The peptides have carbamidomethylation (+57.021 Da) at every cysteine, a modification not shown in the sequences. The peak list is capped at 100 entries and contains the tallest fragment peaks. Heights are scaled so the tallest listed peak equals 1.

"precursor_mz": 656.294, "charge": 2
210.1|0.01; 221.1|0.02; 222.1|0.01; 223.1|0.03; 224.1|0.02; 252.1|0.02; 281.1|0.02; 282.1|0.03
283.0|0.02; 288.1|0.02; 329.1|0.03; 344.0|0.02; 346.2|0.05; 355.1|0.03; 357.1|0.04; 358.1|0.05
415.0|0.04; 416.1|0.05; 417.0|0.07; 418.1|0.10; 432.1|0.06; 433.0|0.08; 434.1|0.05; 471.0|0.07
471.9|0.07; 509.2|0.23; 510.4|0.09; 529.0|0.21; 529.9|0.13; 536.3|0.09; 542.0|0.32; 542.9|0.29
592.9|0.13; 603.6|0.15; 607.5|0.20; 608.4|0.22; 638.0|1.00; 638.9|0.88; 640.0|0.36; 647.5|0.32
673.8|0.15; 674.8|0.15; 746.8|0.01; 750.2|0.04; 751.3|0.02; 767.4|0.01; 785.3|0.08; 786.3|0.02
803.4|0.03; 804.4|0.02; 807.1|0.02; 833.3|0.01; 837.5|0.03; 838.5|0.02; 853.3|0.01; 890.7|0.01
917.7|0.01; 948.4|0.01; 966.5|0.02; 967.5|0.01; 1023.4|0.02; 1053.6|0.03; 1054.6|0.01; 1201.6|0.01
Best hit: EESESAAVYNGR
Reliability: probable
Next best: none found
Mods: none | Formula: C53H82N16O23 | Calculated mass: 1310.5739 Da | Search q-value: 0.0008 | Source protein: Transcription regulatory protein SNF2 (SNF2, P22082) | Location: 1338-1349 | Species: Saccharomyces cerevisiae | Observed mass: 1310.573 Da | Order taken from the database: S3-E4, Y9-R12
What each peak is: y4 at 509.2, y5 at 608.4, y7 at 750.2, y8 at 837.5, y10 at 1053.6, b8 at 803.4, b8-H2O at 785.3, precursor-H2O++ at 647.5, y4 isotope at 510.4, y7 isotope at 751.3, b8-H2O isotope at 786.3, b8 isotope at 804.4, y8 isotope at 838.5, y10 isotope at 1054.6

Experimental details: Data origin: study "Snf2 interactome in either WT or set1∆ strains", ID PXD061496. The origin of the sample is Saccharomyces cerevisiae. The sample: material: Snf2-GFP affinity purification; extract: GFP nanobody pull-down, in-gel trypsin digest. The protein sample was treated with trypsin for digestion. Mass spectrometer: Orbitrap Fusion. Low-resolution MS/MS; allow 0.5 m/z on fragment masses.